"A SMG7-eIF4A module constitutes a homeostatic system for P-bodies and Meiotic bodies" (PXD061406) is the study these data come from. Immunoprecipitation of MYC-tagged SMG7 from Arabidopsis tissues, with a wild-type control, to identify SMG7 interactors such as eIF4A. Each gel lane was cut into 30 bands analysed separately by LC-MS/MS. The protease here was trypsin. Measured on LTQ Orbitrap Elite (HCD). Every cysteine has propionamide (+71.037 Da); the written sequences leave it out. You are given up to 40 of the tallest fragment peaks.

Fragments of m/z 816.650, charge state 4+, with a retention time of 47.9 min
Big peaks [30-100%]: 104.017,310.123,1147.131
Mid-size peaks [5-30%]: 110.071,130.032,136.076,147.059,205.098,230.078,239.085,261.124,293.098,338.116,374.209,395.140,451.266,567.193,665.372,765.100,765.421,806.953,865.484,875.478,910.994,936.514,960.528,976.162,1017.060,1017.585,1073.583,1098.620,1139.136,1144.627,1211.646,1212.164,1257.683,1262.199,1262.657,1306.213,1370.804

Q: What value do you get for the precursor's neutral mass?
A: The neutral mass is 3262.571 Da, from (m/z − 1.00728) × 4.

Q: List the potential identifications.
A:
* CYGGDSSTEPYIVAHNQLLAHATVVDLYR: 99%

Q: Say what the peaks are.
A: {"Imm-H": 110.071, "Imm-Y": 136.076, "a1": 147.059, "internal GGD": 230.078, "internal PY": 261.124, "a2": 310.123, "b2": 338.116, "y6-NH3^2": 374.209, "b3": 395.140, "y3": 451.266, "b5": 567.193, "y5": 665.372, "y20^3": 765.100, "y14^2": 806.953, "y7": 865.484, "y15^2": 875.478, "y16^2": 910.994, "y8": 936.514, "y17^2": 960.528, "y27^3": 976.162, "y18^2": 1017.060, "y9": 1073.583, "y19^2": 1098.620, "y10": 1144.627, "y20^2": 1147.131, "y21^2": 1211.646, "y11": 1257.683, "y12": 1370.804}

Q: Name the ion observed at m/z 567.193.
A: The annotation at m/z 567.193 is b5, which stands for the first 5 residues (CYGGD), charge 1+.

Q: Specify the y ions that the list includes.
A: y3, y5, y7, y8, y9, y10, y11, y12, y14, y15, y16, y17, y18, y19, y20, y21 and y27.